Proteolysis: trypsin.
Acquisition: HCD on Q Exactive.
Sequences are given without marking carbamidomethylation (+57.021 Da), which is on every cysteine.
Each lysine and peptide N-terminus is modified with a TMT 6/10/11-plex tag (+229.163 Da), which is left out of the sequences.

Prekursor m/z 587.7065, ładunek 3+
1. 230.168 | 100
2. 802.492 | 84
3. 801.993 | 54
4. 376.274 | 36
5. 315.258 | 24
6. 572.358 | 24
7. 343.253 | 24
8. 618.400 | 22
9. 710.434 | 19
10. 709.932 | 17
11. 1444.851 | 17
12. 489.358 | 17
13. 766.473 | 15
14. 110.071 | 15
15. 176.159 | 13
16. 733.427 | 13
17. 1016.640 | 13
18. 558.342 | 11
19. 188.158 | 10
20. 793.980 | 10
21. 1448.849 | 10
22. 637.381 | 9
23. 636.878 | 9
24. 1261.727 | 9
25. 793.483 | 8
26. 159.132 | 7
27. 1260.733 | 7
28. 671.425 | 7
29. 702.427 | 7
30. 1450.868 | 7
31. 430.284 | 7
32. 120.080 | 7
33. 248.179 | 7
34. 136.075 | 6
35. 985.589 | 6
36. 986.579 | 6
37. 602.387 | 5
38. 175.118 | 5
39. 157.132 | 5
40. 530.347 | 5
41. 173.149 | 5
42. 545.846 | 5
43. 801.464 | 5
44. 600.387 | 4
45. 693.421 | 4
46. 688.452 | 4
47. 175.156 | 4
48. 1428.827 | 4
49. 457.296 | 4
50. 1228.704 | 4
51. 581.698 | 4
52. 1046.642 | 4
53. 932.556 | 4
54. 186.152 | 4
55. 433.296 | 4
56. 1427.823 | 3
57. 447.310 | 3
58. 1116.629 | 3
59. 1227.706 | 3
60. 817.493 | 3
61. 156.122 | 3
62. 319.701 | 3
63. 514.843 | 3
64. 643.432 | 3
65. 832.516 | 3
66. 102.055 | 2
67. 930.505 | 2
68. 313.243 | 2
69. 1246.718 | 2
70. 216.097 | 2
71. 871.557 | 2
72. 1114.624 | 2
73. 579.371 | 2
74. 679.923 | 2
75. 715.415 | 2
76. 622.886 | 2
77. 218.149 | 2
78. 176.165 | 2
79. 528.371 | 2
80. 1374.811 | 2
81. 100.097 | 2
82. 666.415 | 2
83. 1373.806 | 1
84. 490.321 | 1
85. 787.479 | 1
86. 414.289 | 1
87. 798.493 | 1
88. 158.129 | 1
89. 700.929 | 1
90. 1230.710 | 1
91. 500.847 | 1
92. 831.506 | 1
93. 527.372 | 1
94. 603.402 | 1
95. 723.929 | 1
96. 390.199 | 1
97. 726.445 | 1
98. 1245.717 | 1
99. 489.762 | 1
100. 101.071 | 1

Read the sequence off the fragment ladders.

For the precursor at m/z 587.7065 in charge state 3+, the neutral mass is 1760.098 Da.

y-ion series, C-terminus onward, starting at 19.018 (water plus a proton):
y1 376.274: +357.256 = K(+229.16)
y2 489.358: +113.084 = L/I
y3 618.400: +129.042 = E
y4 733.427: +115.027 = D
Gap between the last y ion and the whole peptide (MH+): 1027.68 = an open gap

b series, N-terminal end first, starting from the mass of a proton (1.007):
b1 343.253: +342.246 = L/I with the terminal +229.16
b2 430.284: +87.031 = S
b3 558.342: +128.058 = Q
b4 671.425: +113.083 = L/I

The complement of y 733.427 lies 357.26 from b 671.425: K(+229.16)

Sequence matched: ISQLKDELK (theoretical mass 1760.102 Da). The steps do not tell L from I, so the letters chosen there are not shown by the ladders.

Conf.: 99%
Peak labels:
whole tag: 230.168
y1: 376.274
a1: 315.258
b6(2+): 572.358
b1: 343.253
y3: 618.400
y8(2+)+i: 710.434
y8(2+): 709.932
y2: 489.358
y4: 733.427
b3: 558.342
b7(2+)+i: 637.381
b7(2+): 636.878
b4: 671.425
b2: 430.284
y6(2+): 602.387
a3: 530.347
y5(2+): 545.846
y3-H2O: 600.387
b8(2+): 693.421
p-H2O(3+): 581.698
b5(2+): 514.843
a4: 643.432
immonium E: 102.055
y4-H2O: 715.415
y7(2+): 666.415
y8-H2O(2+): 700.929
immonium Q: 101.071